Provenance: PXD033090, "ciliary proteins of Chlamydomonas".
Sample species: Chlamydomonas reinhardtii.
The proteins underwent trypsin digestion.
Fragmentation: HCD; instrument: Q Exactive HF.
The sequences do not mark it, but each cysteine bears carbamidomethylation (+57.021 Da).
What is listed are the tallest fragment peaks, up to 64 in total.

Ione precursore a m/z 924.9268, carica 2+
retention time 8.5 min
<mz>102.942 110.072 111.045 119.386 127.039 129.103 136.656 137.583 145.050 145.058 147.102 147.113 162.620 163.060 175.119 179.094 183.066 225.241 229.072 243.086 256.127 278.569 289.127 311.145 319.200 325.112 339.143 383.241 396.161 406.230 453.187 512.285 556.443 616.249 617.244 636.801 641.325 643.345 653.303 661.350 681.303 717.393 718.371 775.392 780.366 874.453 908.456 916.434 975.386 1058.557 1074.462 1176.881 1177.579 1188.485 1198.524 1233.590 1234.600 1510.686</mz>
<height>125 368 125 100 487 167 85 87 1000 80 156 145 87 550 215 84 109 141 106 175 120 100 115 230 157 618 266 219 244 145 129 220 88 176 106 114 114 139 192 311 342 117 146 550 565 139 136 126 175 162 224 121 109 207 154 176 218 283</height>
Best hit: GGSHGGYGGSSAVGGPGTSTAK
How sure: 0.99
Competing matches: -
Modifications: none | Formula: C75H117N25O30 | Monoisotopic mass: 1847.8398 Da | Source protein: Uncharacterized protein (CHLRE_11g475600v5, A0A2K3D8B9) | Stretches of unproven order: G1-H4, G8-A12, P16-T18, T20-A21
Matched peaks: 110.072 = immonium H, 129.103 = y1-18, 147.113 = y1, 256.127 = internal PGT, 311.145 = a4, 319.200 = y3, 339.143 = b4, 396.161 = b5, 406.230 = y4, 453.187 = b6, 616.249 = b7, 643.345 = y7-18, 661.350 = y7, 718.371 = y8, 775.392 = y9, 874.453 = y10, 975.386 = b12, 1074.462 = b13, 1188.485 = b15, 1233.590 = y15, 1234.600 = y15 isotope, 1510.686 = y18